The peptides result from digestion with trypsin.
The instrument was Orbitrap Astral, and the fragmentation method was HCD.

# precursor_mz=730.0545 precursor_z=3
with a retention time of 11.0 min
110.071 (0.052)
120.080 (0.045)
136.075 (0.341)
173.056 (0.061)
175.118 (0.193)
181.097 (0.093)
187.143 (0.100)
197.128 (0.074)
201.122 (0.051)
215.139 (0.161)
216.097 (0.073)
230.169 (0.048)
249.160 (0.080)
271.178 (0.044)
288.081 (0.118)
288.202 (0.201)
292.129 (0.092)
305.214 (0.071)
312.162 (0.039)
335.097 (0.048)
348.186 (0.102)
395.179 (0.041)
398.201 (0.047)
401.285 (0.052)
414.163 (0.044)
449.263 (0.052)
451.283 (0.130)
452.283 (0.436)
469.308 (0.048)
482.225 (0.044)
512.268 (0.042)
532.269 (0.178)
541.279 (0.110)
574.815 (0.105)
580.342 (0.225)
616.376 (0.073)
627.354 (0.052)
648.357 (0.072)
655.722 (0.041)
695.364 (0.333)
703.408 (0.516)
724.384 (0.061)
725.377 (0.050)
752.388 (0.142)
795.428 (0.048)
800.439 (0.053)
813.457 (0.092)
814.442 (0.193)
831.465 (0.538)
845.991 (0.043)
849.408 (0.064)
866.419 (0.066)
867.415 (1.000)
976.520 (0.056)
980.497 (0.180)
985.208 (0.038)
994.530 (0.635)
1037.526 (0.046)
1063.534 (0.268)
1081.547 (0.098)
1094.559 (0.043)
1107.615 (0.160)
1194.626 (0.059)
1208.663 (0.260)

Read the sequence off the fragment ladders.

The precursor is at m/z 730.0545, its charge is 3+, and its neutral mass is 2187.142 Da.

The y-ion series, read from the C-terminus, with a start of 19.018 (water plus a proton):
y1 175.118: +156.100 = R
y2 288.202: +113.084 = L/I
y3 401.285: +113.083 = L/I
y5 616.376: +215.091 = possibly N + T, or Q + S (order not shown)
y6 703.408: +87.032 = S
y7 831.465: +128.057 = Q
y8 994.530: +163.065 = Y
y9 1107.615: +113.085 = L/I
y10 1208.663: +101.048 = T
Beyond the last y ion, up to the whole peptide (MH+): 979.49 = a gap that this step does not resolve

Here is the b series, read from the N-terminus and starting from a proton (1.007):
b1 452.283: +451.276 = F with the terminal +304.21
b2 580.342: +128.059 = Q
b3 695.364: +115.022 = D
b4 752.388: +57.024 = G
b5 867.415: +115.027 = D
b6 980.497: +113.082 = L/I
b7 1081.547: +101.050 = T
b8 1194.626: +113.079 = L/I

Result: [+304.2071]-FQDGDLTLYQS[gap 215.091]LLR, incomplete where a mass is shown. Mass does not tell L from I, so L stands for either.

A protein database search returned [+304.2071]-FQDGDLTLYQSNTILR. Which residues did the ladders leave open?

NT weighs 215.091, for the gap of 215.091.
Its calculated mass is 2187.150 Da, and the precursor gives 2187.142.

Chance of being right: 99%
Fragment annotation: [(175.118, "y1 +R"), (288.202, "y2 +L"), (401.285, "y3 +I"), (616.376, "y5 +NT"), (703.408, "y6 +S"), (831.465, "y7 +Q"), (994.530, "y8 +Y"), (1107.615, "y9 +L"), (1208.663, "y10 +T"), (452.283, "b1 +[+304.2071]-F"), (580.342, "b2 +Q"), (695.364, "b3 +D"), (752.388, "b4 +G"), (867.415, "b5 +D"), (980.497, "b6 +L"), (1081.547, "b7 +T"), (1194.626, "b8 +L"), (271.178, "y2-NH3"), (813.457, "y7-H2O"), (814.442, "y7-NH3"), (976.520, "y8-H2O"), (849.408, "b5-H2O"), (1063.534, "b7-H2O"), (724.384, "p-NH3+++"), (173.056, "DG internal"), (187.143, "LT-CO internal"), (197.128, "LT-H2O internal"), (215.139, "LT internal"), (216.097, "QS internal"), (288.081, "DGD internal"), (292.129, "YQ internal"), (120.080, "F immonium"), (136.075, "Y immonium"), (305.214, "tag ion")]